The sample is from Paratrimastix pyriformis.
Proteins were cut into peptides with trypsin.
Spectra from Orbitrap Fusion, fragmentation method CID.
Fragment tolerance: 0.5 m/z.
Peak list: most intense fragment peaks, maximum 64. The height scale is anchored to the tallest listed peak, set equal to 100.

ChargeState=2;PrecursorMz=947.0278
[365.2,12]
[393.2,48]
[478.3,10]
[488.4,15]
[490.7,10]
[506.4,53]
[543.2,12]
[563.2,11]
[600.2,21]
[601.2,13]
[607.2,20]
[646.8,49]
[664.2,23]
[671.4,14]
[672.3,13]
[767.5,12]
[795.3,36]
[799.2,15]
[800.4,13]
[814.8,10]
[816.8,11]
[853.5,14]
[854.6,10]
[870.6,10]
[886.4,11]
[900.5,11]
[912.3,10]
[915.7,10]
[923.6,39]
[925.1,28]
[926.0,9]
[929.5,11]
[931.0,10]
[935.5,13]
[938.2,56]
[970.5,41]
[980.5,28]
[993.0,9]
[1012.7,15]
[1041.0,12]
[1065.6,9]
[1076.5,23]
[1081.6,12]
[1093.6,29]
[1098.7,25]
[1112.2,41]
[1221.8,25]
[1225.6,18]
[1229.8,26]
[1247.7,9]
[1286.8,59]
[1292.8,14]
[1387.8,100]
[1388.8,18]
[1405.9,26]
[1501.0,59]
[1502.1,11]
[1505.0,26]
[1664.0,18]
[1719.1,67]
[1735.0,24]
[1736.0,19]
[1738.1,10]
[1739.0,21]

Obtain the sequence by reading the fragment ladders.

The precursor m/z of 947.0278 at charge 2+ translates to a neutral mass of 1892.041 Da.

Series: y; read from: C-terminus; start: water plus a proton (19.018):
y 970.5: +951.5 = a gap, not read here
y 1098.7: +128.2 = Q
y 1229.8: +131.1 = M
y 1286.8: +57.0 = G
y 1387.8: +101.0 = T
y 1501.0: +113.2 = L/I
From the last y ion to the whole peptide (MH+): 392.0 = Y with the terminal +229.16

b ladder, read from the N-terminal end, beginning with a proton (1.007):
b1 393.2: +392.2 = Y with the terminal +229.16
b2 506.4: +113.2 = L/I
b4 664.2: +157.8 = a gap that may be A + S, or G + T (this step gives no order)
b5 795.3: +131.1 = M
b6 923.6: +128.3 = Q
b7 980.5: +56.9 = G
b8 1093.6: +113.1 = L/I
b9 1221.8: +128.2 = Q
b10 1292.8: +71.0 = A
b11 1405.9: +113.1 = L/I
b12 1505.0: +99.1 = V
b14 1719.1: +214.1 = a gap that may be D + V, or L/I + T (this step gives no order)
Interval from the last b ion to the full peptide (MH+ less H2O): 155.9 = R

Result: (tmt)-YLTGMQGLQALV[214.1 Da]R, incomplete where a mass is shown. Each L may be isoleucine.

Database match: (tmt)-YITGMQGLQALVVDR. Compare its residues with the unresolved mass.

VD accounts for the 214.1 gap (calc. 214.095).
Peptide mass: 1892.039 Da (calculated).

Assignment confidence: 0.99
Identified fragments:
365.2 → a1
393.2 → b1
478.3 → a2
488.4 → y4 or b2-H2O
506.4 → b2
664.2 → b4
767.5 → a5
795.3 → b5
923.6 → b6
938.2 → parent-H2O++
970.5 → y9
980.5 → b7
1093.6 → b8
1098.7 → y10
1221.8 → b9
1229.8 → y11
1286.8 → y12
1292.8 → b10
1387.8 → y13
1405.9 → b11
1501.0 → y14
1502.1 → y14 13C
1505.0 → b12
1719.1 → b14